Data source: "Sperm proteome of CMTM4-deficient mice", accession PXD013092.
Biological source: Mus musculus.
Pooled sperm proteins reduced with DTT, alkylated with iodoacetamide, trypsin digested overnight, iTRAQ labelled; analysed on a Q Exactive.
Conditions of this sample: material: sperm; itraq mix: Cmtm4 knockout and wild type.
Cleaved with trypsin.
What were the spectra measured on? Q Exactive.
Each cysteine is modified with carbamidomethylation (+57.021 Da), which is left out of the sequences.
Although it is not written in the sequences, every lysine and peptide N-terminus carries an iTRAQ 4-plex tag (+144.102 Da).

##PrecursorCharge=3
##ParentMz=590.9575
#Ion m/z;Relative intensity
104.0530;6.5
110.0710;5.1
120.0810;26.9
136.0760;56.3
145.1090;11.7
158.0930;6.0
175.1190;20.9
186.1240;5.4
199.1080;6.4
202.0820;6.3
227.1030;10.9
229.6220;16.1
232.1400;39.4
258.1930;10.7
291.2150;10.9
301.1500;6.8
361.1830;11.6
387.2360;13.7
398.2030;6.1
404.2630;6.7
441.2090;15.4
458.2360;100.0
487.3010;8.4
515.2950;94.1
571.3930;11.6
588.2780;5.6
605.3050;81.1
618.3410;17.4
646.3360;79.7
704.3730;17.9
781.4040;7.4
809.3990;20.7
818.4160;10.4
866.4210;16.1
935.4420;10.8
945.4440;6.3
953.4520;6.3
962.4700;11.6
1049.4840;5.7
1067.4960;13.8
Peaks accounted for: 175.1190 = y1 +R, 232.1400 = y2 +G, 361.1830 = y3 +E, 458.2360 = y4 +P, 229.6220 = y4^2, 605.3050 = y5 +F, 704.3730 = y6 +V, 818.4160 = y7 +N, 962.4700 = y9 +GS, 258.1930 = b1 +L, 387.2360 = b2 +E, 515.2950 = b3 +Q, 646.3360 = b4 +M, 809.3990 = b5 +Y, 866.4210 = b6 +G, 953.4520 = b7 +S, 1067.4960 = b8 +N, 158.0930 = y1-17, 441.2090 = y4-17, 588.2780 = y5-17, 945.4440 = y9-17, 935.4420 = b7-18, 1049.4840 = b8-18, 487.3010 = a3, 618.3410 = a4, 781.4040 = a5, 199.1080 = internal PE-28, 202.0820 = internal SN, 227.1030 = internal PE, 301.1500 = internal SNV, 104.0530 = M immonium, 120.0810 = F immonium, 136.0760 = Y immonium, 145.1090 = intact tag
Possible sequences:
1) LEQMYGSNVFPEGR 0.99
Mods: only the fixed ones; Formula: C75[13C]3H119N20[15N]O24S; Mass error: -1.2 ppm; Bond coverage: 13 of 13; Protein: Sperm equatorial segment protein 1 (Spesp1, Q9D5A0); Location: 308-321; Measured neutral mass: 1769.851 Da; Order not shown by the fragments: none